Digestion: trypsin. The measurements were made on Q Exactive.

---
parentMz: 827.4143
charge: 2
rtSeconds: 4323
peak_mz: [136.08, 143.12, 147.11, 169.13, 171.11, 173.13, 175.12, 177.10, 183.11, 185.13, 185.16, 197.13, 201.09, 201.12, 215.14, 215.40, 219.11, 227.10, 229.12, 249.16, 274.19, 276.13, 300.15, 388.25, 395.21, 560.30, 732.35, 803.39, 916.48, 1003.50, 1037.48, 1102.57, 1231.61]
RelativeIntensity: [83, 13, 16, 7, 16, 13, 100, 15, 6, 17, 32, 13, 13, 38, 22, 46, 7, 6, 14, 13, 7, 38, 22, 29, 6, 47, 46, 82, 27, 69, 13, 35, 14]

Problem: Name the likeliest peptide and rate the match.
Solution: FAGFEVSIAGDGN[Deamidated]GALK
P(correct): 0.98
Lower-ranked matches: nothing close

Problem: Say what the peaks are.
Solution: 147.11 is y(1), 173.13 is internal SI-CO, 183.11 is internal SI-H2O, 185.13 is internal IA, 201.12 is internal SI, 219.11 is b(2), 229.12 is internal EV, 276.13 is b(3), 388.25 is y(4), 560.30 is y(6), 732.35 is y(8), 803.39 is y(9), 916.48 is y(10), 1003.50 is y(11), 1102.57 is y(12), 1231.61 is y(13)

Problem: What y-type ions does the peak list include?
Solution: y1, y4, y6, y8, y9, y10, y11, y12 and y13.